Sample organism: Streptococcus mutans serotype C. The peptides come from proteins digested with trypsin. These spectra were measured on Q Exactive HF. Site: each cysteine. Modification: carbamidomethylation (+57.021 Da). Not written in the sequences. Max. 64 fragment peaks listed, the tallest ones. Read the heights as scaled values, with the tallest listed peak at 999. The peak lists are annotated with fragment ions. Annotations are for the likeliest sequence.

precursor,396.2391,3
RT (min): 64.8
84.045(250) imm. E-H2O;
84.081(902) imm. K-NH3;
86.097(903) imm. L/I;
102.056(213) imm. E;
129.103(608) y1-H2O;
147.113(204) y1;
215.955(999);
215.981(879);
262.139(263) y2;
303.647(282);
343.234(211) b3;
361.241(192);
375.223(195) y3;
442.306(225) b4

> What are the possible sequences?
KTLVEQILDK (0.99)

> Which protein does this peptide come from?
Cys-tRNA(Pro)/Cys-tRNA(Cys) deacylase (IGS65_004535, A0AAX1K4T4), residues 9 to 18.

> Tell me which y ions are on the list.
y1, y2 and y3.

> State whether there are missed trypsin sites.
After K1; 1 in total.

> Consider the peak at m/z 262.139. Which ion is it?
The peak at m/z 262.139 comes from y2, that is, the last 2 residues (DK), charge 1+.